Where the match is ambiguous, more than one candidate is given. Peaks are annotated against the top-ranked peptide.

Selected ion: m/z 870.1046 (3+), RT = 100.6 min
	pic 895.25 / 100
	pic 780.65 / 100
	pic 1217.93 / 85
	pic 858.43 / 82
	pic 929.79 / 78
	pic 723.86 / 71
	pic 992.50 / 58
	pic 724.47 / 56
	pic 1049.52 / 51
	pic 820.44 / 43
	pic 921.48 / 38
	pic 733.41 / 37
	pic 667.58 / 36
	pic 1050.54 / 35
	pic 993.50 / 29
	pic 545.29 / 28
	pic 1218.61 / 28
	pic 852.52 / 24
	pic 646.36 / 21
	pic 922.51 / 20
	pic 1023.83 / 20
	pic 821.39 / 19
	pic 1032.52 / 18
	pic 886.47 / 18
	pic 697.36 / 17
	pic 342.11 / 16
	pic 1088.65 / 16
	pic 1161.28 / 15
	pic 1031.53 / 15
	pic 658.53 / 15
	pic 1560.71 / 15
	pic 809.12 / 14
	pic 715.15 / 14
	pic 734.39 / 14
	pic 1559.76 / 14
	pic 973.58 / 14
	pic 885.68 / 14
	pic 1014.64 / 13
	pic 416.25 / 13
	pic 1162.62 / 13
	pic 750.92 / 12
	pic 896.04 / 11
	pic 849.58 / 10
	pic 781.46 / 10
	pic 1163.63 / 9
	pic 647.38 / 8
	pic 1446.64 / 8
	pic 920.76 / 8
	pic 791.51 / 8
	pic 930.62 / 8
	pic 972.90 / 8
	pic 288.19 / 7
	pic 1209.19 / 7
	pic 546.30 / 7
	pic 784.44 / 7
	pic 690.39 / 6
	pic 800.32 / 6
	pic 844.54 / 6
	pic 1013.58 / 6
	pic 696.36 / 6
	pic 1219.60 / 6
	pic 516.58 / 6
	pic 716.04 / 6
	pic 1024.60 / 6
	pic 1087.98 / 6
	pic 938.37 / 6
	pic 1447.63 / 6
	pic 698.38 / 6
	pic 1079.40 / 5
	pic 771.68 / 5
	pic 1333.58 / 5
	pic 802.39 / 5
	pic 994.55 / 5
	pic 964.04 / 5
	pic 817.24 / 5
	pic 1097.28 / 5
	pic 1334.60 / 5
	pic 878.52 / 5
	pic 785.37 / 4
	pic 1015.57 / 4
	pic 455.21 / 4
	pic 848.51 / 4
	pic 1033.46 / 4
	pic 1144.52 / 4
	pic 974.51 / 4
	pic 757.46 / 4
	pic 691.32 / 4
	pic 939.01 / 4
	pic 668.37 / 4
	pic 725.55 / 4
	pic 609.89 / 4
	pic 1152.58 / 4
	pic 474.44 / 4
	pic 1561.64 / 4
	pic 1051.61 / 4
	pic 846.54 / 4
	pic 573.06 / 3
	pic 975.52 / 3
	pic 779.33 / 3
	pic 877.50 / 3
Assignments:
mz,ion
288.19,y2 +LR
416.25,y3 +Q
545.29,y4 +E
646.36,y5 +T
733.41,y6 +S
820.44,y7 +S
921.48,y8 +T
1049.52,y9 +Q
1162.62,y10 +I
809.12,y14 2+
474.44,b2 +[TMT6plex]-ML
690.39,b4 +SE
791.51,b5 +T
878.52,b6 +S
992.50,b7 +N
1218.61,b9 +PE
1333.58,b10 +D
667.58,b10 2+
1446.64,b11 +L
723.86,b11 2+
1559.76,b12 +I
780.65,b12 2+
844.54,b13 2+ +Q
895.25,b14 2+ +T
1161.28,b19 2+
1217.93,b20 2+ +L
802.39,y7-H2O
1031.53,y9-H2O
658.53,b10-H2O 2+
715.15,b11-H2O 2+
929.79,b15-H2O 2+
1087.98,b18-H2O 2+
1032.52,b17 2+ or y9-NH3
546.30,y4 M+1
647.38,y5 M+1
734.39,y6 M+1
821.39,y7 M+1
922.51,y8 M+1
993.50,b7 M+1
1050.54,y9 M+1
1163.63,y10 M+1
1219.60,b9 M+1
1334.60,b10 M+1
1447.63,b11 M+1
1560.71,b12 M+1
Proposed sequence: [TMT6plex]-MLSETSNPEDLIQTSSTEQLR
P(correct): 99%
Elemental formula: C105[13C]4H183N28[15N]O42S; Calculated monoisotopic mass: 2607.2901 Da; Precursor error: +0.7 ppm; Intensity explained: 68%; Backbone bonds with an ion: 17 of 20; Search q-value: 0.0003; Protein match: Dual E2 ubiquitin-conjugating enzyme/E3 ubiquitin-protein ligase BIRC6 (BIRC6, Q9NR09); Location: 2004-2024

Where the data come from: The sample was sourced from Homo sapiens. Sample details: fraction: 18. Digestion was done with trypsin. Fragment spectra were generated by CID and measured on Orbitrap Fusion Lumos. Fragment masses are of low resolution, good to about 0.5 m/z.